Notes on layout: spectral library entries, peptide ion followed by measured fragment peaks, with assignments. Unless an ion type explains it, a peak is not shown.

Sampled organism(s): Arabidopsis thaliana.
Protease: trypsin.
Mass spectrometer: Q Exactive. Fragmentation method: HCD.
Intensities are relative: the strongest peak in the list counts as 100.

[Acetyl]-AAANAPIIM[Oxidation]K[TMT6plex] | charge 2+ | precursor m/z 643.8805
157.099   8% [a2]; 185.095   65% [b2]
228.138   10% [a3]; 230.174   100% [intact tag]
256.133   33% [b3]; 257.130   23% [int. AAN]
370.179   10% [b4]; 376.282   50% [y1]
441.214   15% [b5]; 459.319   20% [y2-CH4SO]
523.320   20% [y2]; 572.411   32% [y3-CH4SO]
636.404   23% [y3]; 685.487   7% [y4-CH4SO]
782.547   56% [y5-CH4SO]; 846.544   17% [y5]
Confidence: 0.99

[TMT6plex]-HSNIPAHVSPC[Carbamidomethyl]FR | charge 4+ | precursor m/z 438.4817
110.072   100% [Imm-H]; 112.087   2% [Imm-R-NH3]
120.081   5% [Imm-F]; 133.043   3% [Imm-C(cam)]
141.103   6% [int. PA-CO]; 158.094   3% [y1-NH3]
169.098   3% [int. PA]; 175.119   12% [y1]
181.110   3% [int. AH-CO]; 184.072   2% [int. SN-H2O]
184.118   11% [b1²⁺]; 202.084   3% [int. SN]
209.103   5% [int. AH]; 209.140   7% [int. HV-CO]
218.629   2% [b2-H2O²⁺]; 227.635   5% [b2²⁺]
230.096   2% [int. PC[Carbamidomethyl]-CO]; 230.171   17% [intact tag]
237.136   4% [int. HV]; 258.093   5% [int. PC[Carbamidomethyl]]
275.650   11% [b3-H2O²⁺]; 276.148   5% [b3-H2O²⁺ 13C]
280.113   3% [int. C[Carbamidomethyl]F-CO]; 284.656   21% [b3²⁺]
290.141   6% [y4²⁺]; 306.157   8% [int. PAH]
308.109   1% [int. C[Carbamidomethyl]F]; 308.171   2% [int. AHV]
322.188   4% [y2]; 339.236   4% [a1]
341.198   11% [b4²⁺]; 367.230   20% [b1]
389.725   5% [b5²⁺]; 425.244   3% [b6²⁺]
436.251   3% [b2-H2O]; 451.720   5% [y7²⁺]
454.262   7% [b2]; 465.195   2% [y3-NH3]
482.219   6% [y3]; 492.256   2% [int. PAHVS]
535.768   2% [y9²⁺]; 540.312   3% [a3]
550.296   4% [b3-H2O]; 568.305   21% [b3]
579.271   21% [y4]; 648.296   2% [y5-H2O]
649.283   3% [y5-NH3]; 653.394   4% [a4]
664.369   2% [b4-NH3]; 666.304   33% [y5]
681.389   16% [b4]; 747.367   2% [y6-H2O]
765.374   19% [y6]; 821.496   1% [a6]
849.483   8% [b6]; 973.474   2% [y8]
Confidence: 0.90

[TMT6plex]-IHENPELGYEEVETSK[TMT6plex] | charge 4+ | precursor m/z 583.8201
110.073   20% [Imm-H]; 136.078   57% [Imm-Y]
193.101   14% [int. GY-CO]; 199.112   8% [int. PE-CO]
201.128   8% [int. EV-CO]; 221.098   10% [int. GY]
227.108   14% [int. PE]; 229.123   9% [int. EV]
230.175   42% [intact tag]; 232.161   6% [y2²⁺]
240.664   6% [b2²⁺]; 241.088   10% [int. EE-H2O]
259.098   12% [int. EE]; 265.123   4% [int. YE-CO]
282.687   5% [y3²⁺]; 293.119   8% [int. YE]
305.188   5% [b3²⁺]; 315.267   5% [a1]
340.197   10% [int. PEL]; 343.262   9% [b1]
362.210   63% [b4²⁺]; 376.283   68% [y1]
396.740   6% [y5²⁺]; 397.219   9% [int. PELG]
410.738   21% [b5²⁺]; 422.166   4% [int. YEE]
445.310   4% [y2-H2O]; 461.262   51% [y6²⁺]
463.317   72% [y2]; 466.746   11% [b6-NH3²⁺]
475.260   100% [b6²⁺]; 480.324   18% [b2]
522.799   5% [b7-H2O²⁺]; 523.294   8% [b7-NH3²⁺]
531.804   33% [b7²⁺]; 551.310   6% [b8-H2O²⁺]
551.808   13% [b8-NH3²⁺]; 560.315   99% [b8²⁺]
564.366   85% [y3]; 609.369   18% [b3]
675.402   26% [y4-H2O]; 693.411   47% [y4]
695.424   5% [a4]; 706.366   18% [b10²⁺]
723.413   71% [b4]; 774.481   4% [y5-H2O]
792.475   6% [y5]; 921.515   4% [a6]
922.518   5% [a6 13C]; 949.514   19% [b6]
1062.607   7% [b7]; 1119.629   13% [b8]
Confidence: 0.99

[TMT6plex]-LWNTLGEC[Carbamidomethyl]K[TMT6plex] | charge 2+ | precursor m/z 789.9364
159.091   3% [Imm-W]; 230.169   100% [intact tag]
300.154   1% [int. LGE]; 301.126   2% [int. WN]
315.257   26% [a1]; 343.253   47% [b1]
376.274   14% [y1]; 501.337   6% [a2]
529.332   15% [b2]; 536.304   22% [y2]
615.380   4% [a3]; 643.374   18% [b3]
647.337   2% [y3-H2O]; 665.344   7% [y3]
716.427   8% [a4]; 722.367   38% [y4]
726.413   4% [b4-H2O]; 744.421   19% [b4]
780.927   6% [p-H2O²⁺]; 781.423   12% [p-NH3²⁺]
829.504   4% [a5]; 835.451   17% [y5]
839.497   2% [b5-H2O]; 857.503   12% [b5]
897.497   1% [b6-NH3]; 914.530   6% [b6]
918.485   2% [y6-H2O]; 936.497   16% [y6]
1015.573   4% [a7]; 1043.564   8% [b7]
1050.543   19% [y7]; 1175.593   2% [a8]
1203.604   2% [b8]; 1219.597   3% [y8-NH3]
1220.615   2% [y8-NH3 13C]; 1236.618   24% [y8]
Confidence: 0.99